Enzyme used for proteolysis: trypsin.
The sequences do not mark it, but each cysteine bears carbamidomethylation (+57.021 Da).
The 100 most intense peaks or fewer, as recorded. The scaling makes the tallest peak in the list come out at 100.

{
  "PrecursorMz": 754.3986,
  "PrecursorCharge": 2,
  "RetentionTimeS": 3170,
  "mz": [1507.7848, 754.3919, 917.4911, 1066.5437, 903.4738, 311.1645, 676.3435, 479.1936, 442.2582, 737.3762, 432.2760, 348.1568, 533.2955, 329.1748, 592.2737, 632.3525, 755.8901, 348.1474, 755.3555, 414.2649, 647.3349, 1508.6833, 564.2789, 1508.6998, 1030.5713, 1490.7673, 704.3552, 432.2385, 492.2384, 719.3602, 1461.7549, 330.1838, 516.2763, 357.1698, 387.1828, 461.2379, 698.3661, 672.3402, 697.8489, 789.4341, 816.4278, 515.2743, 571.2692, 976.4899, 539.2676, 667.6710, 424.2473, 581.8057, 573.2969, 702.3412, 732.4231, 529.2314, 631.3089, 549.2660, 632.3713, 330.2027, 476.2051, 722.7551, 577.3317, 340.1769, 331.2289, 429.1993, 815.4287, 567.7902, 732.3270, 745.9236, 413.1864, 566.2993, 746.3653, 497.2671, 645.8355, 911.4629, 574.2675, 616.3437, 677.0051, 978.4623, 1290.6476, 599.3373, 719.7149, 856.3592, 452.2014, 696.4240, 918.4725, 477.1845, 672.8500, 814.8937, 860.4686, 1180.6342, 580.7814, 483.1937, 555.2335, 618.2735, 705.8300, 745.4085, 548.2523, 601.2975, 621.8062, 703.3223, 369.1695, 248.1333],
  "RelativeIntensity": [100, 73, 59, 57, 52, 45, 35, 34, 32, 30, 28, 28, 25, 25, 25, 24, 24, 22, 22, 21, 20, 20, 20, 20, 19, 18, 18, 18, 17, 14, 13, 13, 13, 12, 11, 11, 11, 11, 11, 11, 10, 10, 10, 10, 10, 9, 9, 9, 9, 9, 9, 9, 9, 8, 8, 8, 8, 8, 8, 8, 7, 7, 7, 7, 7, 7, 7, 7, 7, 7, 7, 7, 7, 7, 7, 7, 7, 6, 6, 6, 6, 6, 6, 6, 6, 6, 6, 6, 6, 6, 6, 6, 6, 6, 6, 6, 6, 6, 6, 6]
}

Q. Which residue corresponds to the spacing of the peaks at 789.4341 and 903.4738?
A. The residue matching the gap of 114.0397 is asparagine (N), residue mass 114.0429.

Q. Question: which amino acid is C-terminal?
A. Lysine (K)

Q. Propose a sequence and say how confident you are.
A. ITNLYNLDETIAK
Posterior probability: 0.99
Runners-up: none found

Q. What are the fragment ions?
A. 311.16 (b3-H2O); 329.17 (b3); 331.23 (y3); 414.26 (y4-H2O); 424.25 (b4-H2O); 432.28 (y4); 442.26 (b4); 492.24 (int TNLY); 581.81 (y10-NH3²⁺); 647.33 (y11²⁺); 676.34 (y6); 697.85 (y12²⁺); 702.34 (b6-NH3); 719.36 (b6); 745.41 (p-H2O²⁺); 754.39 (p²⁺); 789.43 (y7); 815.43 (b7-NH3); 903.47 (y8); 1066.54 (y9); 1290.65 (b11); 1507.78 (p)